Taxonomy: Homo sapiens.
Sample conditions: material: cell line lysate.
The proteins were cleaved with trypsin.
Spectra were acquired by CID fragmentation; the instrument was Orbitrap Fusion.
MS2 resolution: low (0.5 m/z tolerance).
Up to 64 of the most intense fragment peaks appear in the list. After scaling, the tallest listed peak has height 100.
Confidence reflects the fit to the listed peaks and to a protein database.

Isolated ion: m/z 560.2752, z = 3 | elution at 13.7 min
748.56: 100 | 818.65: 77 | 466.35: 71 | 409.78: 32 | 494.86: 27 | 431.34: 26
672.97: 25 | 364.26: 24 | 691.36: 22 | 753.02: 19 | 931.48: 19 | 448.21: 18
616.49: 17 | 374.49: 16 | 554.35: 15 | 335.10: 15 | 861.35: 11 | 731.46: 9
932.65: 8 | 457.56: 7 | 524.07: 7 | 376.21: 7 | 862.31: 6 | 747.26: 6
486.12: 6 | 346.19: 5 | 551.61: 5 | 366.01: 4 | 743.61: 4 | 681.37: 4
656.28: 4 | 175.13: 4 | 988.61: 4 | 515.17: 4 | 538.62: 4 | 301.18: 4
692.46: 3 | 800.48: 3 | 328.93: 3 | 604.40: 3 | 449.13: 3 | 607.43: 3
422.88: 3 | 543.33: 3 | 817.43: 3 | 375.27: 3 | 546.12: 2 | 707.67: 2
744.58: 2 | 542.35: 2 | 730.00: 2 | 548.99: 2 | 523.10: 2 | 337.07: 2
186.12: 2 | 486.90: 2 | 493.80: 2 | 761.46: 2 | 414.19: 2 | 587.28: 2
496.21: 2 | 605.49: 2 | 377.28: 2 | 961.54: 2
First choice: (tmt)-VEEC(cam)ALGQDLC(cam)R
Probability: 0.99
Alternative assignments: none close
Mods: a TMT 6/10/11-plex tag on the N-terminus, carbamidomethylation on C4 and carbamidomethylation on C11 | Chemical formula: C65[13C]4H116N19[15N]O24S2 | Calculated mass: 1677.8017 Da | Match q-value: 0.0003 | From protein: Urokinase plasminogen activator surface receptor (PLAUR, Q03405) | Location: 36-47 | Organism: Homo sapiens | Observed mass: 1677.804 Da | Residues the ladder does not order: V1-E3, Q8-D9
Peak annotations: y1 at 175.13; a1 at 301.18; y2 at 335.10; y5(2+) at 346.19; y6(2+) or b4(2+) at 374.49; b5(2+) at 409.78; y7(2+) at 431.34; y3 at 448.21; y3 isotope at 449.13; b6(2+) at 466.35; b7(2+) at 494.86; parent-H2O(3+) at 554.35; b3 at 587.28; b9(2+) at 616.49; b10(2+) at 672.97; y5 at 691.36; y5 isotope at 692.46; b4 at 747.26; y6 at 748.56; b11(2+) at 753.02; b5-H2O at 800.48; b5 at 818.65; y7 at 861.35; y7 isotope at 862.31; b6 at 931.48; b7 at 988.61